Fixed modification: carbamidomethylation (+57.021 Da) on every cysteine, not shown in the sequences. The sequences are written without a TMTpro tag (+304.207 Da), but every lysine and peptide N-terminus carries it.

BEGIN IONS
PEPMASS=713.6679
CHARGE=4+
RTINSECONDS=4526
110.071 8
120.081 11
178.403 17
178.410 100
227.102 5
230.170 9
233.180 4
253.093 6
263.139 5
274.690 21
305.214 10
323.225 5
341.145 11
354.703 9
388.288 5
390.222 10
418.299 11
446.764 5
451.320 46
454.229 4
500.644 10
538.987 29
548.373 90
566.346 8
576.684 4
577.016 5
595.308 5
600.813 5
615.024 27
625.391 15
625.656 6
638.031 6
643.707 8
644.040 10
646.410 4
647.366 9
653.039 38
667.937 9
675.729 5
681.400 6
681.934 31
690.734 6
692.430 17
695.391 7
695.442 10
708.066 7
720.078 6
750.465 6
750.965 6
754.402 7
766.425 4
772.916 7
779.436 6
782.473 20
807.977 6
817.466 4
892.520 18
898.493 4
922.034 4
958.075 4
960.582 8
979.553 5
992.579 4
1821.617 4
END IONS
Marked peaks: imm. H 110.071 | imm. F 120.081 | internal HD 253.093 | y2++ 274.690 | cleaved tag 305.214 | b1 418.299 | y1 451.320 | b8+++ 500.644 | b9+++ 538.987 | y2 548.373 | b10+++ 576.684 | b10+++ isotope 577.016 | b11+++ 615.024 | b6++ 625.391 | b3 646.410 | b12+++ 653.039 | b7++ 681.934 | b13+++ 690.734 | y3 695.442 | b8++ 750.465 | b8++ isotope 750.965 | y4 782.473 | b9++ 807.977 | b11++ 922.034 | y6-NH3 992.579
Leading candidate: IIDKNGIHDLDNISFPK
Estimated confidence: 0.99
Runners-up: -
Mass error: -0.0 ppm | Explained intensity: 53% | Backbone bonds with an ion: 13 of 16 | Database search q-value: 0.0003

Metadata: The sample under study is from Homo sapiens. The study asks whether O-acetyl-ADP-ribose, a byproduct of sirtuin deacetylation, and related metabolites bind proteins. HCT116 cell lysates were treated with water or each metabolite, heated over a temperature gradient, and the soluble proteome was quantified in one TMTpro multiplex using a proteome integral solubility (PISA) assay. The runs are basic reversed-phase fractions of that single multiplex. Sample conditions: strain: HCT116; material: cell lysate; extract: soluble fraction after 48-58 °C heat gradient; multiplexed treatments: water control, O-acetyl-ADP-ribose, ADP-ribose, nicotinamide, NAD, AMP (1 mM each). Peptides were generated by digestion with trypsin. Acquisition: HCD on Orbitrap Fusion Lumos.